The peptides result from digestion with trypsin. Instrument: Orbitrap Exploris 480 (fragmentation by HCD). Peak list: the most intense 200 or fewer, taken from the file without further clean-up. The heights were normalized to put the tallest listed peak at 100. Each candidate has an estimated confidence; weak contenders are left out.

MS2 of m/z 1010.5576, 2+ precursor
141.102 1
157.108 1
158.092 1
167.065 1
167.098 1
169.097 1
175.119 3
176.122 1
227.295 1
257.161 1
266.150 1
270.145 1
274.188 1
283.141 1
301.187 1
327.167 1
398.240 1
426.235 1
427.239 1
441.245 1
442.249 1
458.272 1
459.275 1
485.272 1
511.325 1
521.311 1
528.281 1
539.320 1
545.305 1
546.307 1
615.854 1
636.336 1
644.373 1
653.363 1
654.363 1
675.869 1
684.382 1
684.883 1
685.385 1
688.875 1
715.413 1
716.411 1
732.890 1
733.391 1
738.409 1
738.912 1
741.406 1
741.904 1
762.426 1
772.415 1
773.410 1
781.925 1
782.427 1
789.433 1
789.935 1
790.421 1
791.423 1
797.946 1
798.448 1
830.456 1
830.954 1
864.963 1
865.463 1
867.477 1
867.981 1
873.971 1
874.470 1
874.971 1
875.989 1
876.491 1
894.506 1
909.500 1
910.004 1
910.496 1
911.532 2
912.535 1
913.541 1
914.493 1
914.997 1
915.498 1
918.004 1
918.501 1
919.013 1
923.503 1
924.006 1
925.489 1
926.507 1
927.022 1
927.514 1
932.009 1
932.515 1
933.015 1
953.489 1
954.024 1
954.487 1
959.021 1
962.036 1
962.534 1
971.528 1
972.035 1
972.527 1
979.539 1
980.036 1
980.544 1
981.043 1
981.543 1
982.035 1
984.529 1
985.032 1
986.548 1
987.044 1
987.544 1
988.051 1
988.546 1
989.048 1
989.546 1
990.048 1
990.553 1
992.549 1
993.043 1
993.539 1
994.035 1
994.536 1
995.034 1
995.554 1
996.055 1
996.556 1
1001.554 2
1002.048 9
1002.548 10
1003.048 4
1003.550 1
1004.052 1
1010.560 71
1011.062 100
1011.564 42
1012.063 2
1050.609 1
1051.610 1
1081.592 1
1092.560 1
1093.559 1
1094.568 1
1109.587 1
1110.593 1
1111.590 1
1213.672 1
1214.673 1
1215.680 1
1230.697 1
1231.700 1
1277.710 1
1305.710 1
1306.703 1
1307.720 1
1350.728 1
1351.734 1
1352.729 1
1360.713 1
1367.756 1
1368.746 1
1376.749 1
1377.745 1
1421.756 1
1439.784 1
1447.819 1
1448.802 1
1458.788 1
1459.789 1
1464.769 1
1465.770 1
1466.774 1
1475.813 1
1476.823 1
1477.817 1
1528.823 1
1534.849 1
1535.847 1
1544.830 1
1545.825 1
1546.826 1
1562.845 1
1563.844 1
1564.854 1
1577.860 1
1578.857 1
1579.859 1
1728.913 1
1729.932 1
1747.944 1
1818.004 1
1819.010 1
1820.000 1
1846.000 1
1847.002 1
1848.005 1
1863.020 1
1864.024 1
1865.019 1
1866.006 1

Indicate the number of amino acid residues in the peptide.
19 residues long.

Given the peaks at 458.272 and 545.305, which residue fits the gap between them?
A difference of 87.033 is observed; it matches serine (S), residue mass 87.032.

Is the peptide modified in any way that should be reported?
None to report.

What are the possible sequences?
PATGVLNHYRPVAVSPSVR
P(correct): 0.99
Other possibilities: nothing close

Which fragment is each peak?
y1 (175.119); y2 (274.188); y4 (458.272); y5 (545.305); y6 (644.373); y7 (715.413); y9 (911.532); y11 (1230.697); y11²⁺ (615.854); y12 (1367.756); y12²⁺ (684.382); y13²⁺ (741.406); y14²⁺ (797.946); y16²⁺ (875.989); y17²⁺ (926.507); y18²⁺ (962.036); b2 (169.097); b3 (270.145); b4 (327.167); b5 (426.235); b6 (539.320); b7 (653.363); b8 (790.421); b9 (953.489); b10 (1109.587); b12 (1305.710); b13 (1376.749); b13²⁺ (688.875); b14 (1475.813); b14²⁺ (738.409); b15 (1562.845); b15²⁺ (781.925); b16²⁺ (830.456); b17²⁺ (873.971); b18 (1846.000); b18²⁺ (923.503); y1-H2O (157.108); y1-NH3 (158.092); y2-NH3 (257.161); y4-NH3 (441.245); y5-NH3 (528.281); y9-NH3 (894.506); y10-NH3 (1050.609); y11-NH3 (1213.672); y12-NH3 (1350.728); y12-NH3²⁺ (675.869); y13-NH3 (1464.769); y13-NH3²⁺ (732.890); y14-NH3 (1577.860); y14-NH3²⁺ (789.433); y16-NH3²⁺ (867.477); y17-NH3²⁺ (918.004); b6-H2O (521.311); b7-NH3 (636.336); b8-H2O (772.415); b10-NH3 (1092.560); b14-NH3 (1458.788); b15-H2O (1544.830); b15-NH3 (1545.825); b15-NH3²⁺ (773.410); b17-H2O (1728.913); b17-H2O²⁺ (864.963); b17-NH3²⁺ (865.463); b18-H2O²⁺ (914.493); a2 (141.102); a5 (398.240); a6 (511.325); a8 (762.426); a9 (925.489); a10 (1081.592); a12 (1277.710); a14 (1447.819); a15 (1534.849); a18 (1818.004); precursor-H2O²⁺ (1001.554); precursor-NH3²⁺ (1002.048); precursor²⁺ (1010.560); y1 M+1 (176.122); b5 M+1 (427.239); y4-NH3 M+1 (442.249); y4 M+1 (459.275); y5 M+1 (546.307); b7 M+1 (654.363); y12²⁺ M+1 (684.883); y12²⁺ M+2 (685.385); y7 M+1 (716.411); y13-NH3²⁺ M+1 (733.391); b14²⁺ M+1 (738.912); y13²⁺ M+1 (741.904); b15²⁺ M+1 (782.427); y14-NH3²⁺ M+1 (789.935); b8 M+1 (791.423); y14²⁺ M+1 (798.448); b16²⁺ M+1 (830.954); y16-NH3²⁺ M+1 (867.981); b17²⁺ M+1 (874.470); b17²⁺ M+2 (874.971); y16²⁺ M+1 (876.491); y9 M+1 (912.535); y9 M+2 (913.541); b18-H2O²⁺ M+1 (914.997); b18-H2O²⁺ M+2 (915.498); y17-NH3²⁺ M+1 (918.501); b18²⁺ M+1 (924.006); b9 M+1 (954.487); y18²⁺ M+1 (962.534); precursor-NH3²⁺ M+1 (1002.548); precursor-NH3²⁺ M+2 (1003.048); precursor-NH3²⁺ M+3 (1003.550); precursor²⁺ M+1 (1011.062); precursor²⁺ M+2 (1011.564); precursor²⁺ M+3 (1012.063); y10-NH3 M+1 (1051.610); b10-NH3 M+1 (1093.559); b10-NH3 M+2 (1094.568); b10 M+1 (1110.593); b10 M+2 (1111.590); y11-NH3 M+1 (1214.673); y11-NH3 M+2 (1215.680); y11 M+1 (1231.700); b12 M+1 (1306.703); y12-NH3 M+1 (1351.734); y12-NH3 M+2 (1352.729); b13 M+1 (1377.745); b14-NH3 M+1 (1459.789); y13-NH3 M+1 (1465.770); y13-NH3 M+2 (1466.774); b14 M+1 (1476.823); b14 M+2 (1477.817); a15 M+1 (1535.847); b15-NH3 M+1 (1546.826); b15 M+1 (1563.844); b15 M+2 (1564.854); y14-NH3 M+1 (1578.857); y14-NH3 M+2 (1579.859); a18 M+1 (1819.010); a18 M+2 (1820.000); b18 M+1 (1847.002); b18 M+2 (1848.005)

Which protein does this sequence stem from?
Methylcrotonoyl-CoA carboxylase subunit alpha, mitochondrial (MCCA, Q42523), residues 387 to 405; number of other genes with the same peptide: 2.